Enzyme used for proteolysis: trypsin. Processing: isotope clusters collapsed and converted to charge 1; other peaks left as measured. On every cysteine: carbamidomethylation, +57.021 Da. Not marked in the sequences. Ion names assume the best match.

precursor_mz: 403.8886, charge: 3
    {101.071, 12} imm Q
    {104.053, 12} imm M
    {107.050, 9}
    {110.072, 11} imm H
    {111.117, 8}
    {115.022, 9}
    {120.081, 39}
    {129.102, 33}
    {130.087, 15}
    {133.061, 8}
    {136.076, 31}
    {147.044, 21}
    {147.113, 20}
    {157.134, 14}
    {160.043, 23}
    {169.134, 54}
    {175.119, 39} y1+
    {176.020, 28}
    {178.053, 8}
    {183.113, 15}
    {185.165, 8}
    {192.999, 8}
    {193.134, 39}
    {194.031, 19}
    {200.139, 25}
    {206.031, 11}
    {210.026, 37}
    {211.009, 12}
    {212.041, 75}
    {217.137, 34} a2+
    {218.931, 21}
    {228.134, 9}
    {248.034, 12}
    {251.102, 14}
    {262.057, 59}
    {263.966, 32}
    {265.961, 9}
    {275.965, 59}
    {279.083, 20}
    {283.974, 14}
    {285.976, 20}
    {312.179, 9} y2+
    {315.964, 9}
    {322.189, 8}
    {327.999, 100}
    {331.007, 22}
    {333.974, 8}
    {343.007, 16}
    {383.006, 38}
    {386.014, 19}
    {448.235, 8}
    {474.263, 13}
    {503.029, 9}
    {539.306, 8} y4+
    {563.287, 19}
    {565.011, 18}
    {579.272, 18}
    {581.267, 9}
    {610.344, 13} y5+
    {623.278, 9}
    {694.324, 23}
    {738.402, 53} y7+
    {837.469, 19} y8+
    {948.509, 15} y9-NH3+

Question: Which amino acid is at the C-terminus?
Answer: The residue is arginine (R).

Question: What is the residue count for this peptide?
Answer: Number of residues: 11.

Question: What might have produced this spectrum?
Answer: LMQVGAANLHR
Estimated confidence: 99%

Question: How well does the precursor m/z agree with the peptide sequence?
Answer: The computed m/z is 403.8889; the error is therefore -0.7 ppm.

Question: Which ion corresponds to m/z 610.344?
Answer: m/z 610.344, ion y5+, the last 5 residues (ANLHR), charge 1+.

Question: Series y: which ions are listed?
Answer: y1, y2, y4, y5, y7 and y8.

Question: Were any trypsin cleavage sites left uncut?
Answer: No site was missed.